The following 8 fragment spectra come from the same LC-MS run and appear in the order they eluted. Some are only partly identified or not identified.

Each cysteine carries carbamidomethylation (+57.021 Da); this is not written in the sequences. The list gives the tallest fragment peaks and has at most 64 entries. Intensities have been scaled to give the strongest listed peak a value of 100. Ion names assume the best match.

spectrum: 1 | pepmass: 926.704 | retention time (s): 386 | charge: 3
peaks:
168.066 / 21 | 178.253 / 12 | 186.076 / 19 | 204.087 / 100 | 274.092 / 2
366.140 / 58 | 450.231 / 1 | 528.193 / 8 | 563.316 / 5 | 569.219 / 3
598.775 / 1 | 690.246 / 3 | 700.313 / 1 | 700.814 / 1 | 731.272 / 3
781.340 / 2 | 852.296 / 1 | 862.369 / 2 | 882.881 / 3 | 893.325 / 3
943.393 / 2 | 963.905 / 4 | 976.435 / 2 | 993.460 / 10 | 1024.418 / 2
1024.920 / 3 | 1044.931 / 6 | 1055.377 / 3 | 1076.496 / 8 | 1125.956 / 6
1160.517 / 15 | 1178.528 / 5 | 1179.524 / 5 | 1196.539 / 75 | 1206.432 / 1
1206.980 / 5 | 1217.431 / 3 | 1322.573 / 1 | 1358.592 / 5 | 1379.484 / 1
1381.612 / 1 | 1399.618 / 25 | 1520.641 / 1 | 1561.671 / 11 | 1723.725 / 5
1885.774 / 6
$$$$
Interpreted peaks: 450.231 = y4, 563.316 = y5, 168.066 = HexNAc-2H2O oxonium, 186.076 = HexNAc-H2O oxonium, 204.087 = HexNAc oxonium, 366.140 = HexHexNAc oxonium, 528.193 = Hex2HexNAc oxonium, 598.775 = Y1++, 700.313 = Y2++, 781.340 = Y3++, 862.369 = Y4++, 943.393 = Y5++, 993.460 = Y0, 1196.539 = Y1, 1399.618 = Y2, 1561.671 = Y3, 1723.725 = Y4, 1885.774 = Y5, 700.814 = Y2++ 13C
Hits:
- N[Glycan:HexNAc4Hex6]NSDISSTR, probability 90%

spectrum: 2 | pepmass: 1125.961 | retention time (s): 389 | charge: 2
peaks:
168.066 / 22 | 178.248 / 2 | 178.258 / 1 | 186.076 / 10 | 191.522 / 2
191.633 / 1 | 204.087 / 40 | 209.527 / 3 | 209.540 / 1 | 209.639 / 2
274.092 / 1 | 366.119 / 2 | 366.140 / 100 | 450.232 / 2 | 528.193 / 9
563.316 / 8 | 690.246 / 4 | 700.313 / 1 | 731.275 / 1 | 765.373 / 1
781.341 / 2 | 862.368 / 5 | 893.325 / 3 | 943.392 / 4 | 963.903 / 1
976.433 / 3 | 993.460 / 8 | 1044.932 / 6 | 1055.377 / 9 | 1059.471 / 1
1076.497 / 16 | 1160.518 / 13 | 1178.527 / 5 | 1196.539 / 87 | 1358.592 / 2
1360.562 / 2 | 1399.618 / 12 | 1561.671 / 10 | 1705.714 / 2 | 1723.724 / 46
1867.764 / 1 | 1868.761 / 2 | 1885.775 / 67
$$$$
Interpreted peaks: 450.232 = y4, 563.316 = y5, 765.373 = y7, 168.066 = HexNAc-2H2O oxonium, 186.076 = HexNAc-H2O oxonium, 204.087 = HexNAc oxonium, 366.140 = HexHexNAc oxonium, 528.193 = Hex2HexNAc oxonium, 700.313 = Y2++, 781.341 = Y3++, 862.368 = Y4++, 943.392 = Y5++, 993.460 = Y0, 1196.539 = Y1, 1399.618 = Y2, 1561.671 = Y3, 1723.724 = Y4, 1885.775 = Y5
Hits:
- N[Glycan:HexNAc3Hex4]NSDISSTR, probability 90%

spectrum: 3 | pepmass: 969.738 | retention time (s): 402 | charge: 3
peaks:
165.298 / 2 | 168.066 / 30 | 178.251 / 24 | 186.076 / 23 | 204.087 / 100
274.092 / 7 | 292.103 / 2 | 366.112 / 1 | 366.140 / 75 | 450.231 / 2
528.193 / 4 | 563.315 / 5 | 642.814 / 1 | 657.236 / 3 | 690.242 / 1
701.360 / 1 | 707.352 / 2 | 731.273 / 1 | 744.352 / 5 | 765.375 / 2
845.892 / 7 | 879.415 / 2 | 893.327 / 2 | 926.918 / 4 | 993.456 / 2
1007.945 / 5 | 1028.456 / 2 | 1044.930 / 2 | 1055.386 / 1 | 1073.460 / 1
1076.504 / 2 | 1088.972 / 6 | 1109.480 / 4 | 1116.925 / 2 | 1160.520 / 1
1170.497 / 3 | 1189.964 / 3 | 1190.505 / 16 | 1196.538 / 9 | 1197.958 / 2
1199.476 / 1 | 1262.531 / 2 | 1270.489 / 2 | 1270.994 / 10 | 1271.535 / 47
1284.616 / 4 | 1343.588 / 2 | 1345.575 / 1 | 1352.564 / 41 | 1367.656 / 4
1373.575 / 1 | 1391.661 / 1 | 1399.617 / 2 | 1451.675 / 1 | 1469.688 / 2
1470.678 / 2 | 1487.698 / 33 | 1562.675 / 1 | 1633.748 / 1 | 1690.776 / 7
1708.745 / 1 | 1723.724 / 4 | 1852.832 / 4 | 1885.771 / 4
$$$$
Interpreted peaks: 450.231 = y4, 563.315 = y5, 765.375 = y7, 879.415 = y8, 993.456 = y9, 168.066 = HexNAc-2H2O oxonium, 186.076 = HexNAc-H2O oxonium, 204.087 = HexNAc oxonium, 366.140 = HexHexNAc oxonium, 528.193 = Hex2HexNAc oxonium, 642.814 = Y0++, 744.352 = Y1++, 845.892 = Y2++, 926.918 = Y3++, 1007.945 = Y4++, 1088.972 = Y5++, 1284.616 = Y0, 1487.698 = Y1, 1690.776 = Y2, 1852.832 = Y3
Hits:
- YKNNSDISSTR, glycosylated (about 1623 Da of glycan, composition uncertain), probability 90%

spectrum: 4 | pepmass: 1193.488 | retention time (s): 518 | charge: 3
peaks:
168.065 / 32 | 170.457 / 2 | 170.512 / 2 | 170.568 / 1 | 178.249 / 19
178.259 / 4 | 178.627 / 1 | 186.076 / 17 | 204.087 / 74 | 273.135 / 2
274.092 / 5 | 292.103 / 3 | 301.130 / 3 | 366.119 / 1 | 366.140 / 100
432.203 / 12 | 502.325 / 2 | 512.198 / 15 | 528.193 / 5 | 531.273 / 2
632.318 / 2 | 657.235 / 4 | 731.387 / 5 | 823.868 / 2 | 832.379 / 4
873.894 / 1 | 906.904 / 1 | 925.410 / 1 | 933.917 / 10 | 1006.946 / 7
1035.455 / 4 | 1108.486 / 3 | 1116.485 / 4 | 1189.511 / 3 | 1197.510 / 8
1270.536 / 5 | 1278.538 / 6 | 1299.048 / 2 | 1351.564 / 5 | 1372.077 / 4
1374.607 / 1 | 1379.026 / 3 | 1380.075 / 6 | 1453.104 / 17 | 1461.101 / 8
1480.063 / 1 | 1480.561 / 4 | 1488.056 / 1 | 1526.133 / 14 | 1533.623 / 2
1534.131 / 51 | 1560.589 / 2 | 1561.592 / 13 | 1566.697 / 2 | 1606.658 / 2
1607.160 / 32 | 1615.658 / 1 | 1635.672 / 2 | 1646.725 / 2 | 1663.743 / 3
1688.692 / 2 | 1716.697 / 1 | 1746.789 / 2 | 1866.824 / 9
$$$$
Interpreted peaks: 432.203 = y3, 531.273 = y4, 632.318 = y5, 731.387 = y6, 301.130 = b2, 273.135 = a2, 168.065 = HexNAc-2H2O oxonium, 186.076 = HexNAc-H2O oxonium, 204.087 = HexNAc oxonium, 366.140 = HexHexNAc oxonium, 512.198 = HexHexNAcFuc oxonium, 528.193 = Hex2HexNAc oxonium, 832.379 = Y0++, 933.917 = Y1++, 1006.946 = Y1+Fuc++, 1035.455 = Y2++, 1108.486 = Y2+Fuc++, 1116.485 = Y3++, 1197.510 = Y4++, 1278.538 = Y5++, 1663.743 = Y0, 1866.824 = Y1
Hits:
- HYTNSSQDVTVPCR with an N-glycan of about 1915 Da, composition not settled, probability 90%

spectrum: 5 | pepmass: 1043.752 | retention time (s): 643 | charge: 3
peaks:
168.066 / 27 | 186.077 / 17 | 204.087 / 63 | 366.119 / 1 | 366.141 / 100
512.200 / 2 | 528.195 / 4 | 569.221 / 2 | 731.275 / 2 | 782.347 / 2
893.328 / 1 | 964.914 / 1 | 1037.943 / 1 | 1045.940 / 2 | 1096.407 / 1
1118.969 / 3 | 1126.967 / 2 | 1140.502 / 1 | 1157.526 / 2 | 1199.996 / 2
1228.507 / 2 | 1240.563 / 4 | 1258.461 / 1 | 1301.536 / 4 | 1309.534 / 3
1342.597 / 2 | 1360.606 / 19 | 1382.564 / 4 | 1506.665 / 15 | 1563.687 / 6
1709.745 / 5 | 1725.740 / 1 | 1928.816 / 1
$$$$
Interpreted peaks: none
Hits: none found

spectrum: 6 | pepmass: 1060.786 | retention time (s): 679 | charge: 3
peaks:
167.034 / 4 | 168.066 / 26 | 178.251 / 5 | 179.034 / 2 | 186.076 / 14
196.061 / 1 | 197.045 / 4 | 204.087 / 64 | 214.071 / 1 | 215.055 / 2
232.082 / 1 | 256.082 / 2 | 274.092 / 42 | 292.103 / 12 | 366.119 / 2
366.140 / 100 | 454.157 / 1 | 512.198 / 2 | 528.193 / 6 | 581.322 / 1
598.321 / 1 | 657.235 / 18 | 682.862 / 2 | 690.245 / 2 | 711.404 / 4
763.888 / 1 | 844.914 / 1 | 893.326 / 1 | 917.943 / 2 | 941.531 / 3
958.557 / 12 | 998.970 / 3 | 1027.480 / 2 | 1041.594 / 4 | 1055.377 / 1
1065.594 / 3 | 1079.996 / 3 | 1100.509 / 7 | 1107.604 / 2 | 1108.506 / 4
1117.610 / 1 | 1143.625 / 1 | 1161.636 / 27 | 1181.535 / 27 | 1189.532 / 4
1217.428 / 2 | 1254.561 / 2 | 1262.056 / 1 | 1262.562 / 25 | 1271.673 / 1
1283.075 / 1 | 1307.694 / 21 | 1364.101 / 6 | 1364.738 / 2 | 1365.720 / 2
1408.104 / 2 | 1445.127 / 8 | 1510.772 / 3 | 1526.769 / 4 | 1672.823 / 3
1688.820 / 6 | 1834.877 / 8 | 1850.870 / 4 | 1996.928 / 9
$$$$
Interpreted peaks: 598.321 = b6, 711.404 = b7, 168.066 = HexNAc-2H2O oxonium, 186.076 = HexNAc-H2O oxonium, 204.087 = HexNAc oxonium, 274.092 = NeuAc-H2O oxonium, 292.103 = NeuAc oxonium, 366.140 = HexHexNAc oxonium, 512.198 = HexHexNAcFuc oxonium, 528.193 = Hex2HexNAc oxonium, 581.322 = Y1++, 657.235 = HexHexNAcNeuAc oxonium, 682.862 = Y2++, 763.888 = Y3++, 844.914 = Y4++, 958.557 = Y0, 1161.636 = Y1, 1307.694 = Y1+Fuc, 1364.738 = Y2, 1510.772 = Y2+Fuc, 1526.769 = Y3, 1688.820 = Y4, 1850.870 = Y5
Hits:
- TPLTAN[Glycan:HexNAc4Hex6Fuc1NeuAc1]ITK, probability 90%

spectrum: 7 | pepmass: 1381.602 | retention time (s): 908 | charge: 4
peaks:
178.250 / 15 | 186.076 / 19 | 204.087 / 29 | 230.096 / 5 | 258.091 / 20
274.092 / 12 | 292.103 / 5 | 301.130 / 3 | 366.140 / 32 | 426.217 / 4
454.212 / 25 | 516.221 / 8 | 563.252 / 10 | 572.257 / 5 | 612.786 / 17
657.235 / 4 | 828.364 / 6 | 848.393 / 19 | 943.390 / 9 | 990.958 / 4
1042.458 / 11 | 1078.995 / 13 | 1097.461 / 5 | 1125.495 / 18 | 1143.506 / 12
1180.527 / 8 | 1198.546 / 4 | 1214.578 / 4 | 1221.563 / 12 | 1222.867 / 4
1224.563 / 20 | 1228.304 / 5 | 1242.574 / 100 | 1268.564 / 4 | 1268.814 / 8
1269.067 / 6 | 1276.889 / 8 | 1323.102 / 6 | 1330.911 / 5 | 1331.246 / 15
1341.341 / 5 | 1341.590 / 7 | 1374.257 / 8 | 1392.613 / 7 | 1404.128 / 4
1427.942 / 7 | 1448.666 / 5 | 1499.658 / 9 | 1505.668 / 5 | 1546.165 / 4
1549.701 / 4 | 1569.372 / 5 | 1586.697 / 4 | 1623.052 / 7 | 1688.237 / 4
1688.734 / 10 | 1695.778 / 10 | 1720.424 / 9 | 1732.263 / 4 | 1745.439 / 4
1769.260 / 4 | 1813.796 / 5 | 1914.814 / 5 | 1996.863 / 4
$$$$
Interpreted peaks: none
Hits: not identified

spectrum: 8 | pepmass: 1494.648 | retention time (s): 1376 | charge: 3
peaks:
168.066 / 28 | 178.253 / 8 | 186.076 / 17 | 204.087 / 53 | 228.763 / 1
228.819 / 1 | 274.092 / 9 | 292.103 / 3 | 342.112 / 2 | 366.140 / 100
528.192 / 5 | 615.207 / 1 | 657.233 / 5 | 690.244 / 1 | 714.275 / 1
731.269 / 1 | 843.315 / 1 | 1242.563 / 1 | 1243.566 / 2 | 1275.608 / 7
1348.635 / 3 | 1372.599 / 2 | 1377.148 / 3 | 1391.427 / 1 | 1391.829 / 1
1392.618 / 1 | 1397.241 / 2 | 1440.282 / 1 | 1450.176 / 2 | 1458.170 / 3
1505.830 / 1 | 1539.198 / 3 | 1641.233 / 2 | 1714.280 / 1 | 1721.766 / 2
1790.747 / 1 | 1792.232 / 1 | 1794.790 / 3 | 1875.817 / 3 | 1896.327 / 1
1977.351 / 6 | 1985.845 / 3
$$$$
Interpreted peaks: none
Hits: no reliable match

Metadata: Source organism: Homo sapiens. Protein digestion was performed with trypsin. MS2 spectra: HCD, acquired on Orbitrap Fusion Lumos.